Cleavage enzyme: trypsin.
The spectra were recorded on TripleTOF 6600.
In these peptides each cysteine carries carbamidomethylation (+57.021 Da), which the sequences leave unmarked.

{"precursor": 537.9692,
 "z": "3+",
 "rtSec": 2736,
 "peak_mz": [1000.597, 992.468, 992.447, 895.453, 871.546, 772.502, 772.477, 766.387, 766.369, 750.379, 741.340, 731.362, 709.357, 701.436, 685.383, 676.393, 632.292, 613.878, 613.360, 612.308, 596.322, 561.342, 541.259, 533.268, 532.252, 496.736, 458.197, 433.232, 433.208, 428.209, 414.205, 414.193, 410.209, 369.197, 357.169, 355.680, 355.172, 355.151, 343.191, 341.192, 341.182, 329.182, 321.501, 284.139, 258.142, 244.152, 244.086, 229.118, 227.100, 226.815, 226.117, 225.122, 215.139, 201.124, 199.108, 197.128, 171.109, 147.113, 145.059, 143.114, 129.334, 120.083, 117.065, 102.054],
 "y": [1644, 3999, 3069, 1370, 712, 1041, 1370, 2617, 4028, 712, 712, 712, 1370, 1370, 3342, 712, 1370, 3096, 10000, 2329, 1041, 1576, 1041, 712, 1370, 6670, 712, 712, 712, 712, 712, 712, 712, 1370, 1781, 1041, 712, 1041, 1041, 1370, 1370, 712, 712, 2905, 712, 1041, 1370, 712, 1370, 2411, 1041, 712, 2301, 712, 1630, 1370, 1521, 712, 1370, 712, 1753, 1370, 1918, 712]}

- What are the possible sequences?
  ELGSPQEVAEALIKK (firm)

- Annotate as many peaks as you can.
    102.054 a1
  147.113 y1
  215.139 a2
  225.122 b2-H2O
  258.142 internal-LGS
  428.209 internal-QEVA
  612.308 b6
  613.360 y11++
  676.393 y13-H2O++
  685.383 y13++
  701.436 y6
  741.340 b7
  772.502 y7
  871.546 y8
  1000.597 y9

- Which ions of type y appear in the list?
  y1, y6, y7, y8, y9, y11 and y13.

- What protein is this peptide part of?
  PsbP C-terminal domain-containing protein (VitviT2T_019187, A0ABY9D1S1), residues 142 to 156 (not unique: other genes encoding it, 1).

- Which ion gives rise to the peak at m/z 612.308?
  At m/z 612.308 the ion is b6, which denotes the first 6 residues (ELGSPQ), charge 1+.

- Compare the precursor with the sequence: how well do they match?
  That is an error of -1.3 ppm, since the calculated m/z is 537.9699.